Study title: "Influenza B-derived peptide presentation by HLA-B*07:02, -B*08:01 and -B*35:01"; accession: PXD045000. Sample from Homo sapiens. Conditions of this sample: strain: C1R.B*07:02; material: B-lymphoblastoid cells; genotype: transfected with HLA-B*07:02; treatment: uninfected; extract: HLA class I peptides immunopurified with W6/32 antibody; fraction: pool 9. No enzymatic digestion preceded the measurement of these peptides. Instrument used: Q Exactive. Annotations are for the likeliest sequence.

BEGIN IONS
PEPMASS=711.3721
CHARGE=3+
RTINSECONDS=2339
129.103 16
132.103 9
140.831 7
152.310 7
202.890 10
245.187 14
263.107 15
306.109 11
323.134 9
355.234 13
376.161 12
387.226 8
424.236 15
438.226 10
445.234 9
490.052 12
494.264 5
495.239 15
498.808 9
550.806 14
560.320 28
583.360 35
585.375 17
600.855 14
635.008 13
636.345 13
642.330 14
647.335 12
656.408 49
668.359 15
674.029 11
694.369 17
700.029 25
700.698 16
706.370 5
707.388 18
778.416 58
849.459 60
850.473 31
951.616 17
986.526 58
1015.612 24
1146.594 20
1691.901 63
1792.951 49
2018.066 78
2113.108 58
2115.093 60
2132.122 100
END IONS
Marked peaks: 132.103 [y1 +L] | 636.345 [y5] | 707.388 [y6 +A] | 778.416 [y7 +A] | 849.459 [y8 +A] | 986.526 [y9 +H] | 1691.901 [y15] | 1792.951 [y16 +T] | 2018.066 [y18 +PQ] | 1146.594 [b10] | 642.330 [b11(2+) +H] | 323.134 [b3-NH3]
Matches: {"NPQTHVIENLHAAAYRNAL": "high"}
PTMs: none
Molecular formula: C93H146N30O28
Calculated monoisotopic mass: 2131.0923 Da
Matched intensity: 38%
Bonds covered: 9 of 18
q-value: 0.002
Protein's organism: Homo sapiens
Precursor neutral mass: 2131.094 Da